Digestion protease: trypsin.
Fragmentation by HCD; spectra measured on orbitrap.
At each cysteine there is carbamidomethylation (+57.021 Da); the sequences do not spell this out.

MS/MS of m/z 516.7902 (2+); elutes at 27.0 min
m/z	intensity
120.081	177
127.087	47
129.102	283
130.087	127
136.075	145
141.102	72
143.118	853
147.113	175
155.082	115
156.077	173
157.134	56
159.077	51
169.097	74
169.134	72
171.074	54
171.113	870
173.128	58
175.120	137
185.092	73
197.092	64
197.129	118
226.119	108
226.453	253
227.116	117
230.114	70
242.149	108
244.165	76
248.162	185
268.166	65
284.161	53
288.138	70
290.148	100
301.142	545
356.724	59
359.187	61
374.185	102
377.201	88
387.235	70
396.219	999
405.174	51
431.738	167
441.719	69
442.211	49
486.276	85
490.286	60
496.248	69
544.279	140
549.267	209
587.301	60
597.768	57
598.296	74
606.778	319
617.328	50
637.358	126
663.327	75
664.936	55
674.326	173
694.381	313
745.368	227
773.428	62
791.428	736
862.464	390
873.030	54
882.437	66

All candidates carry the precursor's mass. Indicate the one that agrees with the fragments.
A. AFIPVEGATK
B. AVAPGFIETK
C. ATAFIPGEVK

B, peptide AVAPGFIETK. Matched b and y ions per candidate: 2 for A, 12 for B and 1 for C.

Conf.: high
Peak labels: 147.113 [y1 +K]; 248.162 [y2 +T]; 377.201 [y3 +E]; 490.286 [y4 +I]; 637.358 [y5 +F]; 694.381 [y6 +G]; 791.428 [y7 +P]; 862.464 [y8 +A]; 431.738 [y8^2]; 171.113 [b2 +AV]; 242.149 [b3 +A]; 396.219 [b5 +PG]; 129.102 [y1-H2O]; 130.087 [y1-NH3]; 359.187 [y3-H2O]; 773.428 [y7-H2O]; 143.118 [a2]; 127.087 [int(PG-CO)]; 141.102 [int(AP-CO)]; 155.082 [int(PG)]; 169.097 [int(AP)]; 226.119 [int(APG)]; 268.166 [int(VAP)]; 544.279 [int(PGFIE)]; 120.081 [imm(F)]